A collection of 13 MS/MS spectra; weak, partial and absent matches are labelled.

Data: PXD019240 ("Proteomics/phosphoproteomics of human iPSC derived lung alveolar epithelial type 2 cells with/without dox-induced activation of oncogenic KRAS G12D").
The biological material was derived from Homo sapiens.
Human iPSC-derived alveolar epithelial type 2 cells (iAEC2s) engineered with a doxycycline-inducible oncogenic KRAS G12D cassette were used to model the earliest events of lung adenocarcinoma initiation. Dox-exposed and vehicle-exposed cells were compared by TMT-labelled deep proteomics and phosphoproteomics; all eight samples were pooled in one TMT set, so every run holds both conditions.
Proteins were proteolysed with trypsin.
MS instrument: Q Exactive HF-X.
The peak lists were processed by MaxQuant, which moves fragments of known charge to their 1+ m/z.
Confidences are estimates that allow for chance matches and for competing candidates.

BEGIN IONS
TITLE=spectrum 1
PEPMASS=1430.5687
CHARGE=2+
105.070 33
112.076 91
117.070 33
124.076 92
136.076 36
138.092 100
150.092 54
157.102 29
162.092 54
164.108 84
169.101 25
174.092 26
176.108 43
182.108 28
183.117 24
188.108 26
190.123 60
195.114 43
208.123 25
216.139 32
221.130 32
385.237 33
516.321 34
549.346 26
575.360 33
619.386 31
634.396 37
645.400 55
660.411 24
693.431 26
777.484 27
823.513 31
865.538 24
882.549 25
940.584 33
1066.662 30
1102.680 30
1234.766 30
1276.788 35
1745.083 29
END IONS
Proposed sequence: unassigned

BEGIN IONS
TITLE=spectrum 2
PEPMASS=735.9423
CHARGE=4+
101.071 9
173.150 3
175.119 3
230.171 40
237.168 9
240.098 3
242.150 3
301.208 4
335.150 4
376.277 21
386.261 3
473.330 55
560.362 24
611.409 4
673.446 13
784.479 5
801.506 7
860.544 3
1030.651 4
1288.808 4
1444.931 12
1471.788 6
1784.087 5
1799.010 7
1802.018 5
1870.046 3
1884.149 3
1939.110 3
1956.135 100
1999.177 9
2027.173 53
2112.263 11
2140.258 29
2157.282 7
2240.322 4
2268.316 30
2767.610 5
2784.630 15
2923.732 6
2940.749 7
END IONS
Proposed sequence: (+229.16)-AAMK(+229.16)GLGK(+229.16)PGGQGDAIQLSPK(+229.16), probability 99%
What each peak is: imm(Q) 101.071 | whole tag 230.171 | y2^2 237.168 | int(IQ) 242.150 | b1 301.208 | y1 376.277 | y2 473.330 | y3 560.362 | y4 673.446 | y5-NH3 784.479 | y5 801.506 | b4 860.544 | b6 1030.651 | b8 1444.931 | b12 1784.087 | b14-NH3 1939.110 | b14 1956.135 | a15 1999.177 | b15 2027.173 | a16 2112.263 | b16 2140.258 | a17 2240.322 | b17 2268.316 | prec 2940.749

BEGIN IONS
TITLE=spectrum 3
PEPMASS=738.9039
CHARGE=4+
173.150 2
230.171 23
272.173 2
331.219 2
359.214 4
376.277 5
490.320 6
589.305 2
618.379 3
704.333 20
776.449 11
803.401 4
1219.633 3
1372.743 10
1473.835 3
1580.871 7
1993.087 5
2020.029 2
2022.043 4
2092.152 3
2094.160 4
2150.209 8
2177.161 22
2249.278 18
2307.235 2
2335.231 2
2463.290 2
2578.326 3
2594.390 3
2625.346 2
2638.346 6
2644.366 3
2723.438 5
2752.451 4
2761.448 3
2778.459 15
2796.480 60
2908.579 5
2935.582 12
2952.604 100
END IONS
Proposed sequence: (+229.16)-ETEDVPK(+229.16)DK(+229.16)SSTGDGTQNK(+229.16), probability 99%
What each peak is: whole tag 230.171 | a1 331.219 | b1 359.214 | y1 376.277 | y2 490.320 | b3 589.305 | y3 618.379 | b4 704.333 | y5 776.449 | b5 803.401 | b8 1372.743 | y11 1580.871 | y14 2150.209 | b14 2177.161 | y15 2249.278 | a16 2307.235 | b16 2335.231 | b17 2463.290 | y18 2594.390 | prec 2952.604

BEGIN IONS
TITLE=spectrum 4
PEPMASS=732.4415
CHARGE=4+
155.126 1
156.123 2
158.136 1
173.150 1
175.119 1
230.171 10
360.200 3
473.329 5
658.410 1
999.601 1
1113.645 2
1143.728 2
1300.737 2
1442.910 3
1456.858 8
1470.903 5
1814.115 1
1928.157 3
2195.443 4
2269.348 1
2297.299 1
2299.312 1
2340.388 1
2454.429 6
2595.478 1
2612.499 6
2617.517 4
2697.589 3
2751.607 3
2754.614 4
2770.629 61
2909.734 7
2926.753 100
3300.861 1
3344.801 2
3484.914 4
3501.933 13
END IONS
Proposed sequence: (+229.16)-K(+229.16)SSTHNK(+229.16)PSEGK(+229.16)AANPK(+229.16), probability 90%
What each peak is: whole tag 230.171 | y2 473.329 | y4 658.410 | b5 999.601 | b6 1113.645 | y7 1143.728 | a7 1442.910 | y10 1456.858 | b7 1470.903 | y11 1814.115 | y12 1928.157 | b13 2269.348 | b14 2340.388 | b15 2454.429 | prec 2926.753

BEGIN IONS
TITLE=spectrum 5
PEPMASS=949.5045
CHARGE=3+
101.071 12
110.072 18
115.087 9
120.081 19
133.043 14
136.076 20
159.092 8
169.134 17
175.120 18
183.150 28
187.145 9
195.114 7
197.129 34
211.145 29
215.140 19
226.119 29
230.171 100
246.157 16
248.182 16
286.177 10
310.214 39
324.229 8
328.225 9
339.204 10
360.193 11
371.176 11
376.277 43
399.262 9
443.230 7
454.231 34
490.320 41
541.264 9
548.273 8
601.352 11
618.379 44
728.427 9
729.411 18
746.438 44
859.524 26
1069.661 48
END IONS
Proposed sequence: no confident match

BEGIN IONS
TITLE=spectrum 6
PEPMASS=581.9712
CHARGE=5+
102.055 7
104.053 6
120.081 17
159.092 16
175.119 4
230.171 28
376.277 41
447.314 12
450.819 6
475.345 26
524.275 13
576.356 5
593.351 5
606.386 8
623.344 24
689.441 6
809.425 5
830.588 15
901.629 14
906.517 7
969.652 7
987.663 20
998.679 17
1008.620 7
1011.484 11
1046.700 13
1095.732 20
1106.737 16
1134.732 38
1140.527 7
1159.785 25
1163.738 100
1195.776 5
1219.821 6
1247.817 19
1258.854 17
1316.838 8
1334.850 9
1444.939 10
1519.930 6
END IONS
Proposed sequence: (+229.16)-TVLK(+229.16)SFLSQGQVLK(+229.16)LEAK(+229.16), probability 99%
What each peak is: imm(E) 102.055 | imm(F) 120.081 | whole tag 230.171 | y1 376.277 | y2 447.314 | b4^2 450.819 | y3 576.356 | y4 689.441 | b5-H2O 969.652 | b5 987.663 | y5 1046.700 | a6 1106.737 | b6 1134.732 | y6 1159.785 | a7 1219.821 | b7 1247.817 | y7 1258.854 | b8-H2O 1316.838 | b8 1334.850 | b10 1519.930

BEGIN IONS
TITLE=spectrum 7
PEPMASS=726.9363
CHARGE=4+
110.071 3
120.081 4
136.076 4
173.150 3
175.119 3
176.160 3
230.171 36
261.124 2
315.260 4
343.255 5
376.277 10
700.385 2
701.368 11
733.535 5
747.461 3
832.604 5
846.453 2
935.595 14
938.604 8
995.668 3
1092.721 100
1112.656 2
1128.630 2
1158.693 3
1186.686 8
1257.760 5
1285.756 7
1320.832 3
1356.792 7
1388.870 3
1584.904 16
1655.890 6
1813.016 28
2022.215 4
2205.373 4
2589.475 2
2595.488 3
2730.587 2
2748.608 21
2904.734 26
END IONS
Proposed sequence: (+229.16)-INEDQK(+229.16)VALDLDPYVK(+229.16)K(+229.16), probability 99%
What each peak is: imm(Y) 136.076 | whole tag 230.171 | int(PY) 261.124 | a1 315.260 | b1 343.255 | y1 376.277 | b4 701.368 | y2 733.535 | y3 832.604 | y4 995.668 | y5 1092.721 | a6 1158.693 | b6 1186.686 | a7 1257.760 | b7 1285.756 | y7 1320.832 | b8 1356.792 | b10 1584.904 | b12 1813.016 | prec 2904.734

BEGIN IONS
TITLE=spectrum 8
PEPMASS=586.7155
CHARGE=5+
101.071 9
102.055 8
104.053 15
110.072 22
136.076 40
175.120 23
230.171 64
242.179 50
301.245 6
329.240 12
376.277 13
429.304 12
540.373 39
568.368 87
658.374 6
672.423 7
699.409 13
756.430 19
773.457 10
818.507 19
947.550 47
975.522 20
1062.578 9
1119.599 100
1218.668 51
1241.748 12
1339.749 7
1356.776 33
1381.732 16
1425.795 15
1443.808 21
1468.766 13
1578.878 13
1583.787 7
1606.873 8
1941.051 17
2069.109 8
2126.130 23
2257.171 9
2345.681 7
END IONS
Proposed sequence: not identified

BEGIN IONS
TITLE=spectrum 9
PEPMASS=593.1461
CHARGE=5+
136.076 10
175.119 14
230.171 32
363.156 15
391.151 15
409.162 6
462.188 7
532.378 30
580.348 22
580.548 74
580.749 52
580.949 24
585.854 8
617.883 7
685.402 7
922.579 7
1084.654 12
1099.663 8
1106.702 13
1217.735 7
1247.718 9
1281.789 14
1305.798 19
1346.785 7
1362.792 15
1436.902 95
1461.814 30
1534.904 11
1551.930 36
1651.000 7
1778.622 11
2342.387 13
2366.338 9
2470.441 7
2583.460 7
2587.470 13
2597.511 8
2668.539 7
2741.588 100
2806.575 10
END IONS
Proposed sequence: (+229.16)-TLK(+229.16)DLIYDVTASGSGSGLPLLVQR, probability 20% or (+229.16)-GSPK(+229.16)GNRPAILTYHDVGLNHK(+229.16), probability 15%
What each peak is for the first candidate: imm(Y) 136.076 | y1 175.119 | whole tag 230.171 | b7 1305.798

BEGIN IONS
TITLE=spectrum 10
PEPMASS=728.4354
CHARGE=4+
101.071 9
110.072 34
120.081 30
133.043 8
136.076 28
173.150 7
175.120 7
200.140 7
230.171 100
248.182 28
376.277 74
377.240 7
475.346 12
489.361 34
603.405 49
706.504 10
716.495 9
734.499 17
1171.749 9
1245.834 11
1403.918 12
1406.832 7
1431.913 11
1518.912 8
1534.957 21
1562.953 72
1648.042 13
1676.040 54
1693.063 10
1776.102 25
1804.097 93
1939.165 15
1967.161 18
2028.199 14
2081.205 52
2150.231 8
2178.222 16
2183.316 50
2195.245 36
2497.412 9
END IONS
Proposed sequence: (+229.16)-FK(+229.16)PGK(+229.16)WMIQYNNLNLK(+229.16), probability 99%
What each peak is: imm(Q) 101.071 | imm(F) 120.081 | imm(Y) 136.076 | whole tag 230.171 | y1 376.277 | b1 377.240 | y2 489.361 | y3 603.405 | a2 706.504 | y4 716.495 | b2 734.499 | b5 1245.834 | a6 1403.918 | b6 1431.913 | a7 1534.957 | b7 1562.953 | a8 1648.042 | b8 1676.040 | a9 1776.102 | b9 1804.097 | a10 1939.165 | b10 1967.161 | b11 2081.205 | b12-NH3 2178.222 | b12 2195.245

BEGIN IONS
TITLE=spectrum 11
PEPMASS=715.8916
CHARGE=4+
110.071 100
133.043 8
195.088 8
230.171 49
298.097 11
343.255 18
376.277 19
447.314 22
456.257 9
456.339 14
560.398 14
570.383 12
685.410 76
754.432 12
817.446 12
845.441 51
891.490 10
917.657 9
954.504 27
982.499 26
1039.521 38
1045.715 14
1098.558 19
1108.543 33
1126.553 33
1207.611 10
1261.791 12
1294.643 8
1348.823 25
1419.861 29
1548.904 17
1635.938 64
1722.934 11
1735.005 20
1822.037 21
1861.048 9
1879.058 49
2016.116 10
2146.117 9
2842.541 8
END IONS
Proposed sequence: (+229.16)-LINDC(+57.02)HGSVSEASSEQK(+229.16)IAK(+229.16), probability 99%
What each peak is: imm(H) 110.071 | imm(C(cam)) 133.043 | int(HG) 195.088 | whole tag 230.171 | int(C(+57.02)H) 298.097 | b1 343.255 | y1 376.277 | y2 447.314 | b2 456.339 | y3 560.398 | b3 570.383 | b4 685.410 | a5 817.446 | b5 845.441 | y4 917.657 | a6 954.504 | b6 982.499 | b7 1039.521 | y5 1045.715 | a8 1098.558 | b8-H2O 1108.543 | b8 1126.553 | y7 1261.791 | b10-H2O 1294.643 | y8 1348.823 | y9 1419.861 | y10 1548.904 | y11 1635.938 | y12 1735.005 | y13 1822.037 | y14-H2O 1861.048 | y14 1879.058 | y15 2016.116

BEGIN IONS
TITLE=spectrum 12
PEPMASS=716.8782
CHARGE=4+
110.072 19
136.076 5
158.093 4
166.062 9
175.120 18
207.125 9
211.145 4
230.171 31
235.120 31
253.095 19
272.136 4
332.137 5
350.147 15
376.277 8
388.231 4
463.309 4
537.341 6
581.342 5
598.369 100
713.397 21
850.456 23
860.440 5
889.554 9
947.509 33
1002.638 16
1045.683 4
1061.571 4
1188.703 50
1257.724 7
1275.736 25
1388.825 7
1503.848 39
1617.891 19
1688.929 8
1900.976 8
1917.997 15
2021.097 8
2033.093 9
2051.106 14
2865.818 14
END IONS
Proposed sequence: (+229.16)-SNK(+229.16)TLADSLDNANDPHDPIVNR, probability 99%
What each peak is: imm(H) 110.072 | y1-NH3 158.093 | y1 175.120 | int(PH-CO) 207.125 | int(PI) 211.145 | whole tag 230.171 | int(PH) 235.120 | int(HD) 253.095 | y2-NH3 272.136 | int(DPH) 350.147 | y3 388.231 | b6^2 537.341 | y5-NH3 581.342 | y5 598.369 | y6 713.397 | y7 850.456 | b4 889.554 | y8 947.509 | b5 1002.638 | b7 1188.703 | b8-H2O 1257.724 | b8 1275.736 | b9 1388.825 | b10 1503.848 | b11 1617.891 | b12 1688.929 | b14-NH3 1900.976 | b14 1917.997

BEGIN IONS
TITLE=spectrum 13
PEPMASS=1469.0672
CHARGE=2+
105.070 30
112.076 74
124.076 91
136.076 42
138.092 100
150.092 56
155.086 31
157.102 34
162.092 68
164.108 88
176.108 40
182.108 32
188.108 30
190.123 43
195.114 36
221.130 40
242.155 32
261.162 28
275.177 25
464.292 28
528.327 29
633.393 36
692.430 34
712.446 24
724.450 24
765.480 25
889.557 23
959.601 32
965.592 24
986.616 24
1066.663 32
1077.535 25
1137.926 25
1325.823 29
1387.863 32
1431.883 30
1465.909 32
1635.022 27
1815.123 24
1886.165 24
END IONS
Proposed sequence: no peptide assigned